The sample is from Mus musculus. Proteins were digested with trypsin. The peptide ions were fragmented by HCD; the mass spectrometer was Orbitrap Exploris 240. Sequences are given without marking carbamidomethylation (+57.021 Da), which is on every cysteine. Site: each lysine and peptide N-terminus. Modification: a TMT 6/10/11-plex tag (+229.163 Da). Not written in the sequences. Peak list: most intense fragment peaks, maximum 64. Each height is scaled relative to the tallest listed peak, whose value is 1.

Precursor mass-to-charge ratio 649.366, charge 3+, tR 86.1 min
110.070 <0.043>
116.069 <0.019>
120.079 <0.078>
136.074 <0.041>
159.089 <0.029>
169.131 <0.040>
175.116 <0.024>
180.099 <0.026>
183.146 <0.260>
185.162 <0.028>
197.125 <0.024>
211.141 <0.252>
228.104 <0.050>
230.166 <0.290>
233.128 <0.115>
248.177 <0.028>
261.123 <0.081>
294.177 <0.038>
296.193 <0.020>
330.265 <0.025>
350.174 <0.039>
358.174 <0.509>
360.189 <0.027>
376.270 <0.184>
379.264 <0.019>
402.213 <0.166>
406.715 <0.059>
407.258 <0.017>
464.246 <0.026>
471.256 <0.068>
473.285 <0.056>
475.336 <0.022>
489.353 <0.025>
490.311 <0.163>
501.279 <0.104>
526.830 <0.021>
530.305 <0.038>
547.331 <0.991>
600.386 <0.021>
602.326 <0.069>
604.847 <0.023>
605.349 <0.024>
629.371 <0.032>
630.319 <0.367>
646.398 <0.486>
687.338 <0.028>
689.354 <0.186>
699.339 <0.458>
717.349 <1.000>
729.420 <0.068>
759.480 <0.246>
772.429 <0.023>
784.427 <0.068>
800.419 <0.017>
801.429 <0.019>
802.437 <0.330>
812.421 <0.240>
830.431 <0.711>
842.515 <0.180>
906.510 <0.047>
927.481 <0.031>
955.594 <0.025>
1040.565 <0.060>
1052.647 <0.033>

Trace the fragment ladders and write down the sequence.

The precursor appears at m/z 649.366 with charge 3+; its neutral mass is 1945.076 Da.

The y ions, taken from the C-terminus, build up from water plus a proton (19.018):
y1 376.270: +357.252 = K(+229.16)
y2 490.311: +114.041 = N
y3 547.331: +57.020 = G
y4 646.398: +99.067 = V
y5 759.480: +113.082 = L/I
y6 906.510: +147.030 = M(+15.99)
Delta (MH+ - last y): 1039.57 = an open gap

From a start of one proton (1.007), the b ions read from the N-terminal end:
b2 402.213: +401.206 = a mass that would fit D + G, after taking off the terminal +229.16
b3 501.279: +99.066 = V
b4 630.319: +129.040 = E
b5 717.349: +87.030 = S
b6 830.431: +113.082 = L/I
b7 927.481: +97.050 = P
b8 1040.565: +113.084 = L/I

These singly charged ions give only part of the sequence: (401.206 Da)VESLPLM[Oxidation]LVGNK. Each L may be isoleucine.

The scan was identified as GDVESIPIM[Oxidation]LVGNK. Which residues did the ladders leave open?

- [TMT6plex]-GD: calculated 401.211, observed 401.206
Calculated mass 1945.096 Da; observed 1945.076 Da.

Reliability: 99%
Annotated peaks: internal-IP-CO = 183.146, internal-IP = 211.141, whole tag = 230.166, internal-IM[Oxidation]-CO = 233.128, internal-IM[Oxidation] = 261.123, internal-PIM[Oxidation] = 358.174, internal-M[Oxidation]LV = 360.189, y1 = 376.270, b2 = 402.213, internal-IPIM[Oxidation] = 471.256, a3 = 473.285, y2 = 490.311, b3 = 501.279, y3-NH3 = 530.305, y3 = 547.331, a4 = 602.326, y4-NH3 = 629.371, b4 = 630.319, y4 = 646.398, a5 = 689.354, b5-H2O = 699.339, b5 = 717.349, y5 = 759.480, a6 = 802.437, b6-H2O = 812.421, b6 = 830.431, y6-CH4SO = 842.515, y6 = 906.510, b7 = 927.481, y7-CH4SO = 955.594, b8 = 1040.565, y8-CH4SO = 1052.647